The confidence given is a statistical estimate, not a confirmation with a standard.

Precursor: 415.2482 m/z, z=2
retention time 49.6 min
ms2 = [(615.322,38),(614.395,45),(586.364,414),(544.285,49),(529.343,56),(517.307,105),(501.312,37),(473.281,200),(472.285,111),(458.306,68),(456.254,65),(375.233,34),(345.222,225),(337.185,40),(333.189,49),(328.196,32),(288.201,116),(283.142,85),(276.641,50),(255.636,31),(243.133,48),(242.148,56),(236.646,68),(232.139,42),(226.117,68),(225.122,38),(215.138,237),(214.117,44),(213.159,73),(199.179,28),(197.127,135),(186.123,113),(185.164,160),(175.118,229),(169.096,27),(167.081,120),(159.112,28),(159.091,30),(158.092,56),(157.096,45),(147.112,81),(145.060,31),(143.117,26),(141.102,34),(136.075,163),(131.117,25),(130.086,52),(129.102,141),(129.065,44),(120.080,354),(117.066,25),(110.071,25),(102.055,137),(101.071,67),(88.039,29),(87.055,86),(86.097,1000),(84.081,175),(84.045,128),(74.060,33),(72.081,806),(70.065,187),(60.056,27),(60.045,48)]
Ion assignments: 60.045 S immonium, 72.081 V immonium, 86.097 L/I immonium, 101.071 int. GA-CO, 117.066 a2, 129.065 int. GA, 129.102 int. VG-CO, 145.060 b2, 157.096 int. VG, 158.092 y1-NH3, 175.118 y1, 226.117 b3-H2O, 232.139 y2, 242.148 int. GAI, 283.142 b4-H2O, 328.196 y3-NH3, 345.222 y3, 458.306 y4, 529.343 y5, 586.364 y6
Interpretation: GSVGAILGR
Estimated confidence: 99%
Modifications: none | Chemical formula: C35H64N12O11 | Share of listed intensity explained: 49% | Cleavages seen: 7 of 8 | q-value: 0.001 | Protein match: ATP-binding cassette sub-family E member 1 (ABCE1, A0A671TQV9) | Protein's organism: Sparus aurata | Precursor neutral mass: 828.482 Da | Order not fixed by the main ion series: G1-S2

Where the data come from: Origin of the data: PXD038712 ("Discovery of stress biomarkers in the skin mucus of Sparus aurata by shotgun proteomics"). This sample is of Sparus aurata origin. The sample: material: skin mucus; treatment: hypoxia. Proteolytic enzyme: trypsin. Instrument used: Q Exactive.